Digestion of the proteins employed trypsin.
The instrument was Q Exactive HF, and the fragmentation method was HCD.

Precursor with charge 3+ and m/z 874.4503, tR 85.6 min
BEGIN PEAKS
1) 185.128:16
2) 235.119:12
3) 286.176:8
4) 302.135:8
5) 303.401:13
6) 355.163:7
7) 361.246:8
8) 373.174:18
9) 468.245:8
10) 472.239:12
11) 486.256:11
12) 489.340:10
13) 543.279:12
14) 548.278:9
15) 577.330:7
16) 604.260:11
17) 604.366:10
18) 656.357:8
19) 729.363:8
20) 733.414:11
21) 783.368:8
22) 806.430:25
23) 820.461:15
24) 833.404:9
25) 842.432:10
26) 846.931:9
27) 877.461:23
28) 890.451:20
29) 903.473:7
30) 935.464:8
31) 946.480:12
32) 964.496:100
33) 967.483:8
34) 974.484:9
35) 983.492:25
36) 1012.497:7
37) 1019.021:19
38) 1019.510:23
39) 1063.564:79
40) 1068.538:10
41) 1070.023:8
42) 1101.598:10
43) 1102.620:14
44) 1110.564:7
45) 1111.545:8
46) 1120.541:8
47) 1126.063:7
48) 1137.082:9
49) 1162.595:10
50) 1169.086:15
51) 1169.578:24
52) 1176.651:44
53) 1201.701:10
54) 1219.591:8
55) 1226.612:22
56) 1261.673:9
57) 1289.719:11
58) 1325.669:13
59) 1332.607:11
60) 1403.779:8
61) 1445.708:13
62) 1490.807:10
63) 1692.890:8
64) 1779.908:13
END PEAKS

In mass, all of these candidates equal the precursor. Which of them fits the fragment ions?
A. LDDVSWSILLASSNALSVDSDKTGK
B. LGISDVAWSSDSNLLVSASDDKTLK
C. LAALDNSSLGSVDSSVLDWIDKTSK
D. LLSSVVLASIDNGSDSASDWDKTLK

Candidate B.

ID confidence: secure, 99%
Marked peaks:
302.135,SDV internal
361.246,y3
373.174,GISD internal
468.245,b5-H2O
486.256,b5
489.340,y4
604.366,y5
656.357,b7
806.430,y7
842.432,b8
846.931,y16++
877.461,y8
890.451,y17++
946.480,y9-H2O
964.496,y9
974.484,y18-H2O++
983.492,y18++
1019.021,y19++
1063.564,y10
1068.538,y20++
1126.063,y21++
1169.578,y22++
1176.651,y11
1289.719,y12
1332.607,b13
1403.779,y13
1445.708,b14
1490.807,y14
1692.890,y16
1779.908,y17